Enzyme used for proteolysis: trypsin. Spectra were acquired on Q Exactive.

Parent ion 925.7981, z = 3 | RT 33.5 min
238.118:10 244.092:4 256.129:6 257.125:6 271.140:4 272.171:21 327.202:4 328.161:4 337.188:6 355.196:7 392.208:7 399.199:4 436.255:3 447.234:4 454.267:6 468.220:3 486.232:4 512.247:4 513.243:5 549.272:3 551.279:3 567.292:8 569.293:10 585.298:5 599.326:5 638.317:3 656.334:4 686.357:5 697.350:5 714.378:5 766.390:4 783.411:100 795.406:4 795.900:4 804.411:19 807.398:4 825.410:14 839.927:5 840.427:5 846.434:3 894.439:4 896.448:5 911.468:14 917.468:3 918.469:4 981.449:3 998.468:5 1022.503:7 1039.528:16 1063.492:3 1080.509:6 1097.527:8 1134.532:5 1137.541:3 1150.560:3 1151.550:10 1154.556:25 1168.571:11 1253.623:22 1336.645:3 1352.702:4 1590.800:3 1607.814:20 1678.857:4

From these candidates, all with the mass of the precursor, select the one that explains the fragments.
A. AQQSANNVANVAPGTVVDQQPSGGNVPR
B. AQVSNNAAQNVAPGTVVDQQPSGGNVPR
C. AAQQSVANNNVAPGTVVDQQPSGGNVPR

Choose C, AAQQSVANNNVAPGTVVDQQPSGGNVPR. The counts of b and y ions that match are 19 for A, 17 for B and 22 for C.

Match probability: 99%
Interpreted peaks: internal PGT-18 (238.12) | internal DQ (244.09) | internal PGT (256.13) | internal QQ (257.13) | b3 (271.14) | y2 (272.17) | internal AQQ (328.16) | internal PGTV (355.20) | y8(2+) (392.21) | b4 (399.20) | y9-18(2+) (447.23) | internal PGTVV (454.27) | b5-18 (468.22) | b5 (486.23) | internal PSGGNV (512.25) | b6-18 (567.29) | internal PGTVVD (569.29) | b6 (585.30) | y6 (599.33) | b7 (656.33) | y7 (686.36) | y8-17 (766.39) | y8 (783.41) | y16-18(2+) (795.41) | y16-17(2+) (795.90) | y16(2+) (804.41) | y17(2+) (839.93) | y17(2+) 13C (840.43) | y9-17 (894.44) | y9 (911.47) | b10 (998.47) | y10-17 (1022.50) | y10 (1039.53) | b11-17 (1080.51) | b11 (1097.53) | b12-18 (1150.56) | b12-17 (1151.55) | y11 (1154.56) | b12 (1168.57) | y12 (1253.62) | y13 (1352.70) | y16-17 (1590.80) | y16 (1607.81) | y17 (1678.86)